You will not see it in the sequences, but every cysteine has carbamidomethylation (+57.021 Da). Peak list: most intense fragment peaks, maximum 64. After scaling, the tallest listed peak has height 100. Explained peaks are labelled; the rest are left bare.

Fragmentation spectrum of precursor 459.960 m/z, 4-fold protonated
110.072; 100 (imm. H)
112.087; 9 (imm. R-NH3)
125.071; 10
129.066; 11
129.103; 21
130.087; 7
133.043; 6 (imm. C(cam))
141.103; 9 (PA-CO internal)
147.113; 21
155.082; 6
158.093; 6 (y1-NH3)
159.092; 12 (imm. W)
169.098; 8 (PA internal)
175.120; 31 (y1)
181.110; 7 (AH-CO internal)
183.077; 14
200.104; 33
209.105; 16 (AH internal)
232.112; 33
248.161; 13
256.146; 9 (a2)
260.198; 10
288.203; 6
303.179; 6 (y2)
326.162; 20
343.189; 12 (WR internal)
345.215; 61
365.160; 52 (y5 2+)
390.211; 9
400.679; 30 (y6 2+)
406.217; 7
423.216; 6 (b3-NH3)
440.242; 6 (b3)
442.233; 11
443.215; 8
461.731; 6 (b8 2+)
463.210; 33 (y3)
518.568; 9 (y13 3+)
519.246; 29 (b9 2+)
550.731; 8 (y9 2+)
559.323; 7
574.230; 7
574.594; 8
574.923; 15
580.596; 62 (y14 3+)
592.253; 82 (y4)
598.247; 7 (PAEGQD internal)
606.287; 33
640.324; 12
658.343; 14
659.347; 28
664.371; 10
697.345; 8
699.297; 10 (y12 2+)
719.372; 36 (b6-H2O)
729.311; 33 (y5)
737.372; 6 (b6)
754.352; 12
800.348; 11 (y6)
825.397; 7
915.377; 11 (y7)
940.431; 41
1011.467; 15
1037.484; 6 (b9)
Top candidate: PWRPAEGQDAHECQR - 99%
Chemical formula: C76H113N27O25S; Matched intensity: 57%; Bond coverage: 11 of 14; From protein: Laminin subunit beta-3 (LAMB3, Q13751); Position in protein: 301-315; Neutral mass: 1835.811 Da; Residues the ladder does not order: P4-E6, G7-Q8

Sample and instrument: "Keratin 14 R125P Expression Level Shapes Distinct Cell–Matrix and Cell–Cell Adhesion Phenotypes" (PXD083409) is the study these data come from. Taxonomy: Homo sapiens. Sample conditions: material: integrin adhesion complexes from keratinocytes; time: 72 h culture; extract: DTBP-crosslinked integrin adhesion complex isolation, in-gel trypsin digestion. The proteins underwent trypsin digestion. Data acquired on Q Exactive HF.